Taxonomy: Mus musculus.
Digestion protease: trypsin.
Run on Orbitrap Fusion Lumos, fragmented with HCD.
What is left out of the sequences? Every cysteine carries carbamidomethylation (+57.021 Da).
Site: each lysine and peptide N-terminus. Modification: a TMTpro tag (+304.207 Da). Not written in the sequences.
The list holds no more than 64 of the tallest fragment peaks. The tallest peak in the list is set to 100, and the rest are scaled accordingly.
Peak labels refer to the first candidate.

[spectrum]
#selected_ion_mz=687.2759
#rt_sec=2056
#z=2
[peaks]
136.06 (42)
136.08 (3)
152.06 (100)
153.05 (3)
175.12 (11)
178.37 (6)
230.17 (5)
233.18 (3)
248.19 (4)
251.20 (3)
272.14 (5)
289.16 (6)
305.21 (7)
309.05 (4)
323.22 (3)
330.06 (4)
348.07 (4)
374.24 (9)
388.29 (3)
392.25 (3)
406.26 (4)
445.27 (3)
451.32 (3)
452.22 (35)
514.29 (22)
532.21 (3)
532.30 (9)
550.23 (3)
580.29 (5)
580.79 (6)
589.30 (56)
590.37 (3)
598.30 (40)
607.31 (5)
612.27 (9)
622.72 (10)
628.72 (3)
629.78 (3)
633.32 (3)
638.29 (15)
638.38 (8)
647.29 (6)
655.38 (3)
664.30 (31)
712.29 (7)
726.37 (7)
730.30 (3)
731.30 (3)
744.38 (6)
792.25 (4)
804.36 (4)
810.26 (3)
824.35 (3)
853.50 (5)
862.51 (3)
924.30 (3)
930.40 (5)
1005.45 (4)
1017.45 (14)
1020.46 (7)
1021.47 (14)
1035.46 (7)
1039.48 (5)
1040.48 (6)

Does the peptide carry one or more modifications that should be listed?
Reportable modification: yes; phosphorylation on S1 and phosphorylation on S3.

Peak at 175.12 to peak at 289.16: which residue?
Subtraction gives 114.04, which matches the residue mass of asparagine (N) (114.04).

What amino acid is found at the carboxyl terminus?
That is arginine (R).

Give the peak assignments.
175.12 y1 +R, 289.16 y2 +N, 452.22 y3 +Y, 664.30 y5 +PD, 272.14 y2-NH3, 550.23 y4-NH3, 647.29 y5-NH3, 804.36 y7-H3PO4, 445.27 b2-H3PO4, 612.27 b3-H3PO4, 824.35 b5-H3PO4, 638.29 precursor-H3PO4²⁺, 136.08 Y immonium, 305.21 intact tag

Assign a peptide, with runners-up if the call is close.
* S[Phospho]AS[Phospho]PDYNR - 0.99

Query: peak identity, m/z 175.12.
The peak at m/z 175.12 comes from y1, that is, the last residue (R), charge 1+.

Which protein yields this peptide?
E3 ubiquitin-protein ligase TRIP12 (Trip12, G5E870), residues 75 to 82.